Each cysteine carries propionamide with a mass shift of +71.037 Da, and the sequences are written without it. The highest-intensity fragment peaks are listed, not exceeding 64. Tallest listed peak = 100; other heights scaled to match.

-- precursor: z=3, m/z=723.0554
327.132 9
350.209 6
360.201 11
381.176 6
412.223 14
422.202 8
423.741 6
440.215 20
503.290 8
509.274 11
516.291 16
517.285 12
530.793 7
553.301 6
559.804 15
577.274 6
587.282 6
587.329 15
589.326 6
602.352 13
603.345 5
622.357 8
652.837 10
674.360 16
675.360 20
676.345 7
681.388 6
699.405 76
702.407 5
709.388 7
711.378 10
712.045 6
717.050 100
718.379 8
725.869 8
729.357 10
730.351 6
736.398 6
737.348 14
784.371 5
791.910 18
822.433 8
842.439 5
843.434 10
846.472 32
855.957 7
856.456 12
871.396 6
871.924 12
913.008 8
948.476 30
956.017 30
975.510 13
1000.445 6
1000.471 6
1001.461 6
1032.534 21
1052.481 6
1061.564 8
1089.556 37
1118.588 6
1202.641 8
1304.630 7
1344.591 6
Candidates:
1. QQSIKPGPELGGEFPVQDLK | 0.99
Molecular formula: C97H155N25O31
Monoisotopic mass: 2166.1321 Da
Precursor mass error: +5.7 ppm
Organism: Homo sapiens
Order not shown by the fragments: S3-I4, P6-E9, V16-K20
Assignments:
327.132  b3-NH3
350.209  y6++
381.176  int PGPE
423.741  y7++
440.215  b4-NH3
530.793  b10-H2O++
553.301  int PVQDL
602.352  y5
681.388  y6-H2O
699.405  y6
717.050  precursor-H2O+++
725.869  b14-H2O++
791.910  y15++
846.472  y7
855.957  y16++
856.456  y16++ 13C
948.476  b9-NH3
956.017  y18++
975.510  y8
1032.534  y9
1061.564  b10-NH3
1089.556  y10
1118.588  b11-NH3
1202.641  y11

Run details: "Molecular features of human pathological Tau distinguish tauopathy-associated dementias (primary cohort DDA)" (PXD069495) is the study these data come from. Species: Homo sapiens. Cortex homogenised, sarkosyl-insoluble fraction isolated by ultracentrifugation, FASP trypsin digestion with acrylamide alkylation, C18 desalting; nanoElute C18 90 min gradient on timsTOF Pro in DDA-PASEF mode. The peptides come from proteins digested with trypsin. The data come from timsTOF Pro.